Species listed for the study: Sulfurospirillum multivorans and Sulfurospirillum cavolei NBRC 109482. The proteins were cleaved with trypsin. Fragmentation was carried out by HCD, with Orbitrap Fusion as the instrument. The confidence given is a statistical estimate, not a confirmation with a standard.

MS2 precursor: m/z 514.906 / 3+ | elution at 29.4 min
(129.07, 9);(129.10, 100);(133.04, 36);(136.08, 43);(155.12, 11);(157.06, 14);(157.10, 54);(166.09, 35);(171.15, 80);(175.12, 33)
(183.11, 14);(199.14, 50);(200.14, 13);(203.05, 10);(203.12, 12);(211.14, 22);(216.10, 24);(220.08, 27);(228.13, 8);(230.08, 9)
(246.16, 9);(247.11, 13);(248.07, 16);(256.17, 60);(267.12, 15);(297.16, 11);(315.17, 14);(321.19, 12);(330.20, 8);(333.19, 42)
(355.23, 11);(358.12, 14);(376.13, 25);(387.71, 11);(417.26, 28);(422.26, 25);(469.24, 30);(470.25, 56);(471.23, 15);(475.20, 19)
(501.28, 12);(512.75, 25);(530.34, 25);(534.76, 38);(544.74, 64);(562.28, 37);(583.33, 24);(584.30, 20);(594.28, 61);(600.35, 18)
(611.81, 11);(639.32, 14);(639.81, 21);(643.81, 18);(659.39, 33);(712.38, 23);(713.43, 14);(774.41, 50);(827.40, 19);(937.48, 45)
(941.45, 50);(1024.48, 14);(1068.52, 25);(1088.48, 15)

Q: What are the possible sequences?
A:
* C(+57.02)SQVMYDEINKR	confident, 99%

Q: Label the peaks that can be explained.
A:
133.04	a1
136.08	immonium Y
175.12	y1
220.08	a2
248.07	b2
297.16	int. SQV-18
315.17	int. SQV
321.19	y5-18(2+)
330.20	y5(2+)
358.12	b3-18
376.13	b3
387.71	y6(2+)
417.26	y3
469.24	y7(2+)
475.20	b4
530.34	y4
534.76	y8(2+)
584.30	y9(2+)
639.32	y10-18(2+)
639.81	y10-17(2+)
659.39	y5
774.41	y6
937.48	y7
1068.52	y8
Likely also present: GVVVVM(+15.99)NDEIHSAR, 3+, precursor 514.60. Ions: b2 157.10, y2 246.16, b3 256.17, y3 333.19, b4 355.23, y4 470.25, y5 583.33, y6 712.38, y7 827.40, y8 941.45, y9 1088.48